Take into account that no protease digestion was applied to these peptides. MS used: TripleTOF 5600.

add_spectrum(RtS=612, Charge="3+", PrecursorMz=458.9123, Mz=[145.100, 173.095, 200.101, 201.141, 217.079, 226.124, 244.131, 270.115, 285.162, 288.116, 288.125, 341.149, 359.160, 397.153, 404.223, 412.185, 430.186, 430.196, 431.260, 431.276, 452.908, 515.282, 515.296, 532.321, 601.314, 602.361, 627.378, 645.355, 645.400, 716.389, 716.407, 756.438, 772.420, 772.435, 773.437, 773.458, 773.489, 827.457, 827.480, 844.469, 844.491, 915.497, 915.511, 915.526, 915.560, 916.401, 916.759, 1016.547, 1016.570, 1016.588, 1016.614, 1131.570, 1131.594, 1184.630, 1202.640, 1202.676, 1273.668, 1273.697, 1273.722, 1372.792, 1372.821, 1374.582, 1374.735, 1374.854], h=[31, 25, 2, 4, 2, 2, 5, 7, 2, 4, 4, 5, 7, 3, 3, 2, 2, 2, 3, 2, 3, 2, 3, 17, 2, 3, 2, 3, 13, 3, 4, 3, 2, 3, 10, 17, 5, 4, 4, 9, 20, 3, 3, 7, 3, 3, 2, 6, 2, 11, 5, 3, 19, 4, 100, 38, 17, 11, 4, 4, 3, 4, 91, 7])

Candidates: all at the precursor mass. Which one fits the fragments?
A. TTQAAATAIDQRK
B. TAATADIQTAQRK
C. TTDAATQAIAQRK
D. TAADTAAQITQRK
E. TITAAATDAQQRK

Answer D: TAADTAAQITQRK.

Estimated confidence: firm, 99%
Annotation: 145.100 -> a(2), 173.095 -> b(2), 200.101 -> int(AQ), 217.079 -> int(DT), 226.124 -> b(3)-H2O, 244.131 -> b(3), 285.162 -> int(QR), 288.116 -> int(ADT), 341.149 -> b(4)-H2O, 359.160 -> b(4), 431.276 -> y(3), 452.908 -> p-H2O^3, 515.296 -> y(4)-NH3, 532.321 -> y(4), 627.378 -> y(5)-H2O, 645.400 -> y(5), 756.438 -> y(6)-NH3, 773.458 -> y(6), 827.480 -> y(7)-NH3, 844.491 -> y(7), 915.526 -> y(8), 1016.588 -> y(9), 1131.594 -> y(10), 1184.630 -> y(11)-H2O, 1202.640 -> y(11), 1273.697 -> y(12), 1374.735 -> p